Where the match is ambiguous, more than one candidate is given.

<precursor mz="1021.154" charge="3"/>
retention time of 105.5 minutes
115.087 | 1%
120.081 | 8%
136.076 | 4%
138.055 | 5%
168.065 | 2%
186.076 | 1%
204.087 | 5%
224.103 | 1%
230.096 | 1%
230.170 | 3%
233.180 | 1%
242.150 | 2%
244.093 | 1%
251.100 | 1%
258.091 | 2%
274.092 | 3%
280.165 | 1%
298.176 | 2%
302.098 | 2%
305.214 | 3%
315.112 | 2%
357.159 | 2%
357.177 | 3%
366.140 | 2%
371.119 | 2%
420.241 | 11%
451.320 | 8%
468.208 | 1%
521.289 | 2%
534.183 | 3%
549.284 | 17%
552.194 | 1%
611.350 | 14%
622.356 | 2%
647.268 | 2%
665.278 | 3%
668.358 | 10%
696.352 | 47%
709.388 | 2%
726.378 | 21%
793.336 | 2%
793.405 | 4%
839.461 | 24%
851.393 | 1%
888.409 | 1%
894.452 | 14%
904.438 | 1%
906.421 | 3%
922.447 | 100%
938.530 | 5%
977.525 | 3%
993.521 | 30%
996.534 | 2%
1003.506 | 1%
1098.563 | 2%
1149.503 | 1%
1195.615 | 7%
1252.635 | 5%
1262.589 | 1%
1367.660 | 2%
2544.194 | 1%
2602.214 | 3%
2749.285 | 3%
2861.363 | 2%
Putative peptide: DGESYLQLQDLLDGFDGPC[+57.0215]VLDC[+57.0215]K[+304.2071]
Confidence: 99%
Modifications: carbamidomethylation on C19, carbamidomethylation on C23 and a TMTpro tag on K24; Formula: C126[13C]7H206N30[15N]2O46S2; Calculated monoisotopic mass: 3060.4381 Da; Matched intensity: 31%; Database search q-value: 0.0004; Protein match: Inositol-trisphosphate 3-kinase A (Itpka, P17105); Taxon: Rattus norvegicus
What each peak is:
* 120.08 = Imm-F
* 136.08 = Imm-Y
* 302.10 = b3
* 305.21 = tag ion
* 315.11 = int(GPC[+57.0215])
* 357.16 = int(PC[+57.0215]V)
* 357.18 = int(LQD)
* 371.12 = b4-H2O
* 451.32 = y1
* 534.18 = b5-H2O
* 552.19 = b5
* 611.35 = y2
* 647.27 = b6-H2O
* 665.28 = b6
* 726.38 = y3
* 793.34 = b7
* 839.46 = y4
* 888.41 = b8-H2O
* 906.42 = b8
* 938.53 = y5
* 1098.56 = y6
* 1149.50 = b10
* 1195.62 = y7
* 1252.64 = y8
* 1262.59 = b11
* 1367.66 = y9

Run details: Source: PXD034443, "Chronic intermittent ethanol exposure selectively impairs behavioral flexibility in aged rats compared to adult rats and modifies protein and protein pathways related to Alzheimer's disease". organism=Rattus norvegicus. Experimental condition: material: hippocampus; time: young adult (8 weeks old at start); tmt mix: ethanol gavage and water gavage rats; fraction: 19. Proteolysis: trypsin. Instrument of acquisition: Q Exactive HF.